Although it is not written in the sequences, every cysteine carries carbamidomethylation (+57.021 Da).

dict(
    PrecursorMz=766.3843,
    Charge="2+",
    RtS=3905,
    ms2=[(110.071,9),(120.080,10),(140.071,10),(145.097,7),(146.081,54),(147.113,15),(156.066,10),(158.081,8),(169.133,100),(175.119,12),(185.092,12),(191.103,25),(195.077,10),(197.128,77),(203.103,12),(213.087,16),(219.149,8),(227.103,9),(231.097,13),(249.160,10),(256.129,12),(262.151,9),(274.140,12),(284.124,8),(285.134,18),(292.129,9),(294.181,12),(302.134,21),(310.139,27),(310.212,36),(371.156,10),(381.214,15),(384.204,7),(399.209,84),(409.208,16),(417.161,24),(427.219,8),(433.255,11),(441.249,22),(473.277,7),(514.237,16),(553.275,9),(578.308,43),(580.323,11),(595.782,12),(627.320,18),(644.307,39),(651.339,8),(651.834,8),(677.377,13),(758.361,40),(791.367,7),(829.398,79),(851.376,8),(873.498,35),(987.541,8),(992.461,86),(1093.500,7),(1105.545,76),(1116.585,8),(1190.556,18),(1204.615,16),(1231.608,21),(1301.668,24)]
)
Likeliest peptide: Q[+0.9840]TPVLYAMLDHSR
How sure: 0.99
Other possibilities: n/a
Formula: C67H106N18O21S
Calculated mass: 1530.7501 Da
Precursor mass error: +2.6 ppm
Taxon: Homo sapiens
Neutral mass: 1530.754 Da
Marked peaks: {"imm. H": 110.071, "int(PV-CO)": 169.133, "y1": 175.119, "int(PV)": 197.128, "a2": 203.103, "b2-H2O": 213.087, "b2": 231.097, "y2": 262.151, "b3-H2O": 310.139, "int(PVL)": 310.212, "y3": 399.209, "b4-H2O": 409.208, "b4": 427.219, "int(PVLY)": 473.277, "y4": 514.237, "y9++": 553.275, "y5": 627.320, "y11++": 651.339, "y6": 758.361, "y7": 829.398, "y8": 992.461, "y9": 1105.545, "y10": 1204.615, "y11": 1301.668}

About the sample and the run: Source species: Homo sapiens. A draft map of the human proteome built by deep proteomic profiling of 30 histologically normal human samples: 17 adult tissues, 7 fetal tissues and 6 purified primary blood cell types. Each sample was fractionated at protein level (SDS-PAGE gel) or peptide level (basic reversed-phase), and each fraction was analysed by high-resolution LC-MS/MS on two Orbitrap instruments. Conditions of this sample: clinical group: histologically normal; time: adult; material: spinal cord; extract: basic reversed-phase peptide fractionation; method: basic reversed-phase fractionation, LTQ Orbitrap Elite; fraction: 18. The peptides come from proteins digested with trypsin. Fragmented by HCD.